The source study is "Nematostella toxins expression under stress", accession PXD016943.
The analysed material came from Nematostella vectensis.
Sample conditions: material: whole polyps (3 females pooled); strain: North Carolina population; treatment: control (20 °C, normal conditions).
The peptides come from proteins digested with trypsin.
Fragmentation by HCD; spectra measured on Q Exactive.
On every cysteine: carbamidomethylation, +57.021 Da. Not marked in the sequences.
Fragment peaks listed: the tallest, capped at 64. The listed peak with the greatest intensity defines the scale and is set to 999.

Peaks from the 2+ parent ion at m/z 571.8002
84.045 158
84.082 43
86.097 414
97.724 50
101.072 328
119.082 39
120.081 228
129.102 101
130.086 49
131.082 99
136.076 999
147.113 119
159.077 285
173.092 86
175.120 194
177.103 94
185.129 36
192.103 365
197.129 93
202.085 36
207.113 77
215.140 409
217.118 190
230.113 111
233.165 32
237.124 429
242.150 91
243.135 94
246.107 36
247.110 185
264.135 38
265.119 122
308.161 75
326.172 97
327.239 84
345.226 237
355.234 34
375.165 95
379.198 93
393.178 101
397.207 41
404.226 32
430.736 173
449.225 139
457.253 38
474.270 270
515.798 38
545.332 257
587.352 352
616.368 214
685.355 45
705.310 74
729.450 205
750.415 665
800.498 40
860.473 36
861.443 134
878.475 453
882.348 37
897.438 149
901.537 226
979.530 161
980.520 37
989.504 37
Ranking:
1. YTQYLEGIR [0.99]
Theoretical neutral mass: 1141.5768 Da; Precursor mass error: +7.9 ppm; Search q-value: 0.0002; Protein: Adenosylhomocysteinase (NEMVEDRAFT_v1g234207, A7RME1); Species: Nematostella vectensis; Measured neutral mass: 1141.586 Da
Identified fragments: 136.076 -> imm. Y, 750.415 -> y6, 878.475 -> y7, 237.124 -> a2, 86.097 -> imm. L/I, 215.140 -> int. LE-28, 587.352 -> y5, 101.072 -> imm. Q, 474.270 -> y4, 345.226 -> y3, 175.120 -> y1, 247.110 -> b2-18, 430.736 -> y7-18^2, 979.530 -> y8, 84.045 -> imm. E-18, 861.443 -> y7-17, 265.119 -> b2, 230.113 -> int. TQ, 393.178 -> b3, 375.165 -> b3-18, 243.135 -> int. LE, 860.473 -> y7-18